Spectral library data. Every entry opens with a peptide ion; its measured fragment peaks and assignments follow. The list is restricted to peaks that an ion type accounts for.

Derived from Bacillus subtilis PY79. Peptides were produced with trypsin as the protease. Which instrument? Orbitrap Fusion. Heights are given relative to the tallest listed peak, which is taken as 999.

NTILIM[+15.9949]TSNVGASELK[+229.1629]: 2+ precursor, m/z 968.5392
(188.103 49) "a2+"
(198.088 113) "b2-H2O+"
(216.099 111) "b2+"
(230.171 999) "cleaved tag"
(311.173 138) "b3-H2O+"
(329.184 199) "b3+"
(376.278 318) "y1+"
(442.269 66) "b4+"
(489.363 81) "y2+"
(618.407 40) "y3+"
(705.440 118) "y4+"
(776.477 56) "y5+"
(833.500 301) "y6+"
(932.570 67) "y7+"
(1046.614 41) "y8+"
(1133.644 45) "y9+"
(1234.694 91) "y10+"
(1317.735 61) "y11-CH4SO+"
Conf.: firm